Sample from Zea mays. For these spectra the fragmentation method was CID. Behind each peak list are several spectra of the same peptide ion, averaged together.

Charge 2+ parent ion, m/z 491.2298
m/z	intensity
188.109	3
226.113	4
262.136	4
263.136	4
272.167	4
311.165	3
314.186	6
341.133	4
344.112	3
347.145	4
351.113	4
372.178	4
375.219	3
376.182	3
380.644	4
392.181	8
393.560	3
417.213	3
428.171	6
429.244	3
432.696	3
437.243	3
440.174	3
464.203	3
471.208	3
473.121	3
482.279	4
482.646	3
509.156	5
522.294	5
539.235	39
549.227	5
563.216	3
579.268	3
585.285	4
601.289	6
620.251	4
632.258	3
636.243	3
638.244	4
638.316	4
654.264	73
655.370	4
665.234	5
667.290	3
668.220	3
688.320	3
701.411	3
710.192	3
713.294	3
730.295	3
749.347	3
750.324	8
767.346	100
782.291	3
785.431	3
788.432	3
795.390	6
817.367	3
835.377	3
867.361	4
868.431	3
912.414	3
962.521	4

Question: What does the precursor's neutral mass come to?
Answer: 980.445 Da, the result of (m/z minus 1.00728) times 2.

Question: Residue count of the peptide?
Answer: Number of residues: 8.

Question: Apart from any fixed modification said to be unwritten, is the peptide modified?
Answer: No, none to report.

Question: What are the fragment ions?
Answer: {"262.136": "y2+", "376.182": "y3+", "539.235": "y4+", "654.264": "y5+", "767.346": "y6+", "636.243": "y5-H2O+", "749.347": "y6-H2O+", "750.324": "y6-NH3+", "392.181": "internal-IDY"}

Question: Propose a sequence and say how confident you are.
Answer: DVIDYNDK (99%)

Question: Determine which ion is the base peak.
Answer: m/z 767.346 = y6+; the last 6 residues (IDYNDK), charge 1+.

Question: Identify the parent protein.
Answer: Eukaryotic translation initiation factor isoform 4E-2 (O81482), residues 187 to 194.

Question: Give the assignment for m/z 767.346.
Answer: The identity of the m/z 767.346 peak is y6+: the last 6 residues (IDYNDK), charge 1+.